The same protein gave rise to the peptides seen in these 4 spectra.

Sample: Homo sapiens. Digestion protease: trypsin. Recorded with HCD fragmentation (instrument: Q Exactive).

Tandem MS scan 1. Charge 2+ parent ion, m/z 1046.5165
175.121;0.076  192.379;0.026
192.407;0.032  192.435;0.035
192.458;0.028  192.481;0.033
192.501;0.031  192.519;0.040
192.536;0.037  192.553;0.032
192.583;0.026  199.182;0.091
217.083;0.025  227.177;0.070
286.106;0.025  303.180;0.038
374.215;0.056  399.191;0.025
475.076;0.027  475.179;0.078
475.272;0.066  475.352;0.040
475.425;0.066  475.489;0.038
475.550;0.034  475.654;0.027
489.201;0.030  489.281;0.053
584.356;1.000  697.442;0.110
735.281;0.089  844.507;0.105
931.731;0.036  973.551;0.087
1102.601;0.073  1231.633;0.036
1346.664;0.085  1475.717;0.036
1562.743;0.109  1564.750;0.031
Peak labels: 175.121 y1 +R, 303.180 y2 +Q, 374.215 y3 +A, 584.356 y5 +PL, 697.442 y6 +I, 844.507 y7 +F, 973.551 y8 +E, 1102.601 y9 +E, 1231.633 y10 +E, 1346.664 y11 +D, 1475.717 y12 +E, 1562.743 y13 +S, 227.177 b2 +LL, 199.182 a2, 217.083 internal SE
Peptide call: LLSSESEDEEEFIPLAQR (confidence 99%)

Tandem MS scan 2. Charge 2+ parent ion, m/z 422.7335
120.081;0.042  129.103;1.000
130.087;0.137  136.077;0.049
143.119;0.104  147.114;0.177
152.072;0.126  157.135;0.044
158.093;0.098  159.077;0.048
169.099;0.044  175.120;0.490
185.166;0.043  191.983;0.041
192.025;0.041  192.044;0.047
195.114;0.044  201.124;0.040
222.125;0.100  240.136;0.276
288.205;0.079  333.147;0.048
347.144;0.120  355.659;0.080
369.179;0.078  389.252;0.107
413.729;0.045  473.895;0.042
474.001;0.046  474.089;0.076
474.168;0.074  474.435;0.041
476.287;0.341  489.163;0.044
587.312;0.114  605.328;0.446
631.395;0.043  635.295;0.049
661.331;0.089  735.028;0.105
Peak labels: 175.120 y1 +R, 288.205 y2 +L, 389.252 y3 +T, 476.287 y4 +S, 605.328 y5 +E, 240.136 b2 +[Gln->pyro-Glu]-QK, 369.179 b3 +E, 158.093 y1-17, 222.125 b2-18, 413.729 p-18^2+
Peptide call: [Gln->pyro-Glu]-QKESTLR (confidence 99%)

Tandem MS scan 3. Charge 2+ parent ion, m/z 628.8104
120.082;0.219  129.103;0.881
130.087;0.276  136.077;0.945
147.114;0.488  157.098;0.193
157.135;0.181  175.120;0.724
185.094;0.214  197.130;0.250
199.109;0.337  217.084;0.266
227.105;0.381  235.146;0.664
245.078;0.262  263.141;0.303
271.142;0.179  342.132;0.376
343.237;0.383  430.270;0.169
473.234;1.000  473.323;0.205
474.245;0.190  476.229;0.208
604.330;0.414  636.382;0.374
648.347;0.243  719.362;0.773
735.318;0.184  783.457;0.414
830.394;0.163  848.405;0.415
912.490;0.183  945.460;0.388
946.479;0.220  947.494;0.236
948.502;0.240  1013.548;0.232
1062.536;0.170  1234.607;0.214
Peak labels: 147.114 y1 +K, 343.237 y3 +PV, 430.270 y4 +S, 604.330 y6 +SS, 719.362 y7 +D, 848.405 y8 +E, 945.460 y9 +P, 473.234 y9^2+, 129.103 y1-18, 130.087 y1-17, 830.394 y8-18, 197.130 a2, 342.132 internal PED
Peptide call: [Gln->pyro-Glu]-QLSPEDSSSPVK (confidence 99%)

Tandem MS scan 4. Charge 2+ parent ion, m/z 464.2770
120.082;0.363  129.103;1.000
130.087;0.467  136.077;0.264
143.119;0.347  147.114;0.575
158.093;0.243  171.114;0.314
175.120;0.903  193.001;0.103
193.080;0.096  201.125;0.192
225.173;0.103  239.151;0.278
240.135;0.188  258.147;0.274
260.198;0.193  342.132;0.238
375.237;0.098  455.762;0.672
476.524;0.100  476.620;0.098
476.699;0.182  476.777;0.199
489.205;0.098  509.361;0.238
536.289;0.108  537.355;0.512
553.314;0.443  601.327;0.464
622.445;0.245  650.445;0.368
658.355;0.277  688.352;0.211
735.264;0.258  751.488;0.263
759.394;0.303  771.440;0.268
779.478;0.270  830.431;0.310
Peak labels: 175.120 y1 +R, 375.237 y3 +LS, 601.327 y5 +PE, 658.355 y6 +G, 771.440 y7 +I, 553.314 b5, 158.093 y1-17, 536.289 b5-17, 455.762 p-17^2+
Peptide call: RIGPELSR (confidence 99%)

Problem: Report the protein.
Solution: Structure-specific endonuclease subunit EME1 (EME1, Q96AY2).

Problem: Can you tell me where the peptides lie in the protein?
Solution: LLSSESEDEEEFIPLAQR (82-99), QLSPEDSSSPVK (109-120), QKESTLR (221-227), RIGPELSR (544-551).

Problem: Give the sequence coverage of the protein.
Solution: 8% of the sequence (45 out of 570 residues).